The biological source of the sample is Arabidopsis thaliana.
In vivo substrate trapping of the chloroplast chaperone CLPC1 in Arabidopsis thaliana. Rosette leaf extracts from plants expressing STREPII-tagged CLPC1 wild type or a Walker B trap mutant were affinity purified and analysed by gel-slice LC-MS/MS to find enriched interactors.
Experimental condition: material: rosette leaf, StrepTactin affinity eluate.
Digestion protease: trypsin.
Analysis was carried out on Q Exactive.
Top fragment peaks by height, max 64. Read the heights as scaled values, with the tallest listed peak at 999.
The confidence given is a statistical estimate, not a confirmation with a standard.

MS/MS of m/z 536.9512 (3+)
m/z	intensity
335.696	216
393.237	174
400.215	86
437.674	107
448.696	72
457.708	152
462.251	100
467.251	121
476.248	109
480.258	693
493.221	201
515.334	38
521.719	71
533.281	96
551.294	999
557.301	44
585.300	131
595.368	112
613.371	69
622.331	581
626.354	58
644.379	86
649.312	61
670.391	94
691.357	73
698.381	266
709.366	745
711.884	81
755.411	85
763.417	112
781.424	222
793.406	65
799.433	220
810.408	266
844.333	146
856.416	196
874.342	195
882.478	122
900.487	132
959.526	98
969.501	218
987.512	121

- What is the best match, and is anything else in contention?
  {"ADLRELTTSAASFAR": "99%"}

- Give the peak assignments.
  m/z 480.26: y(4)
m/z 551.29: y(5)
m/z 622.33: y(6)
m/z 709.37: y(7)
m/z 810.41: y(8)
m/z 711.88: y(13)^2+
m/z 585.30: b(5)
m/z 698.38: b(6)
m/z 799.43: b(7)
m/z 400.22: b(7)^2+
m/z 900.49: b(8)
m/z 987.51: b(9)
m/z 462.25: y(4)-H2O
m/z 533.28: y(5)-H2O
m/z 691.36: y(7)-H2O
m/z 781.42: b(7)-H2O
m/z 882.48: b(8)-H2O
m/z 969.50: b(9)-H2O
m/z 557.30: a(5)
m/z 670.39: a(6)

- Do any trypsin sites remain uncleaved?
  Count: 1. Location: after R4.